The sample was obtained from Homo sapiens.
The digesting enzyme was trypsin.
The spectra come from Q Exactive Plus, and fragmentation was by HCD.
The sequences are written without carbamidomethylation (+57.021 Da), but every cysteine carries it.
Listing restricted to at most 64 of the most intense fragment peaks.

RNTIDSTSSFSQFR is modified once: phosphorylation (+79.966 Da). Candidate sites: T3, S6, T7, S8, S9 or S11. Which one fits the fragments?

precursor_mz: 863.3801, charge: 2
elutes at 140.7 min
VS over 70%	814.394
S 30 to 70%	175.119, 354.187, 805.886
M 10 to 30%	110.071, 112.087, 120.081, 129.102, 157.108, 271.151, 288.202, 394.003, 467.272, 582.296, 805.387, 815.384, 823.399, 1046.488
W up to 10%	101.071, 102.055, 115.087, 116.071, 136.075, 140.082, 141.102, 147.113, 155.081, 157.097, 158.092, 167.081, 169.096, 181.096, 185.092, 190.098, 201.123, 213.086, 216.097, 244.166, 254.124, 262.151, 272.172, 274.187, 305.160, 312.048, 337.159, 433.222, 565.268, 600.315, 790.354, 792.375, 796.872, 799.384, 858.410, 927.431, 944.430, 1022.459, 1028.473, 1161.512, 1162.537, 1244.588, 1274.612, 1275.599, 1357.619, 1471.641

T3 carries the modification: RNT[+79.9663]IDSTSSFSQFR. Agreement with y9 at 1046.488 and y10 at 1161.512 is found for T3 but not for S6. It is T3, and not T7, that fits y9 at 1046.488 and y10 at 1161.512. The assignment to T3 agrees with y7 at 858.410, y9 at 1046.488 and y10 at 1161.512, while the assignment to S8 does not.

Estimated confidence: 99%
Assigned peaks: y1 at 175.12, y7 at 858.41, y9 at 1046.49, y10 at 1161.51, b2 at 271.15, y1-18 at 157.11, y1-17 at 158.09, y2-17 at 305.16, y3-17 at 433.22, y9-18 at 1028.47, b2-17 at 254.12, b3-98 at 354.19, b4-98 at 467.27, b5-98 at 582.30, precursor-98^2 at 814.39, internal SQ at 216.10, immonium Q at 101.07, immonium R-17 at 112.09, immonium F at 120.08